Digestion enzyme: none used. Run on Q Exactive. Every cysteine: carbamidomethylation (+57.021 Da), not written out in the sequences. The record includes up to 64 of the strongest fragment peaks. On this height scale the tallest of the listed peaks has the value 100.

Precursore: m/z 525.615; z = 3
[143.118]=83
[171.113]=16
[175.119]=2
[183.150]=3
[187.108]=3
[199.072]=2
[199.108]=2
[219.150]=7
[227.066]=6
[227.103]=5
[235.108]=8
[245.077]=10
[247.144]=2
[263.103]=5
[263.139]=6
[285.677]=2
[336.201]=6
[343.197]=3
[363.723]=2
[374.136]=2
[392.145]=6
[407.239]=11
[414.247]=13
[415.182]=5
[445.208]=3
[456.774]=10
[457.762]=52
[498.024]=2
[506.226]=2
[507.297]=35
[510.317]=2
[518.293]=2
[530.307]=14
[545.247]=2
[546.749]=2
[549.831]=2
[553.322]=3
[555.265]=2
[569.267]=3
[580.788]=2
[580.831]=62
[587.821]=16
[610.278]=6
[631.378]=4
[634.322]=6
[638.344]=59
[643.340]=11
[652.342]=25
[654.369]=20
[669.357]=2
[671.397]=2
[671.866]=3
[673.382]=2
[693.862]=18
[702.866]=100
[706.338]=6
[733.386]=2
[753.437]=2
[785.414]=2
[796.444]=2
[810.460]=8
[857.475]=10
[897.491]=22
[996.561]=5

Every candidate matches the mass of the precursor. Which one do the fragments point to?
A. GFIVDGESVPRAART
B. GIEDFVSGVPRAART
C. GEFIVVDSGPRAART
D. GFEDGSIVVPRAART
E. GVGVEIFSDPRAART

B, peptide GIEDFVSGVPRAART. Per candidate, the matched b and y ions number 2 for A, 10 for B, 2 for C, 2 for D and 2 for E.

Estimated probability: 99%
Fragment annotation: 143.118 -> a2, 171.113 -> b2, 187.108 -> VS internal, 219.150 -> FV-CO internal, 227.066 -> ED-H2O internal, 235.108 -> DF-CO internal, 245.077 -> ED internal, 247.144 -> FV internal, 263.103 -> DF internal, 336.201 -> y6++, 343.197 -> VSGV internal, 374.136 -> EDF-H2O internal, 392.145 -> EDF internal, 414.247 -> y8++, 415.182 -> b4, 457.762 -> y9++, 507.297 -> y10++, 580.831 -> y11++, 638.344 -> y12++, 654.369 -> y6-NH3, 671.397 -> y6, 693.862 -> y13-H2O++, 702.866 -> y13++, 753.437 -> y7-NH3, 810.460 -> y8-NH3, 897.491 -> y9-NH3, 996.561 -> y10-NH3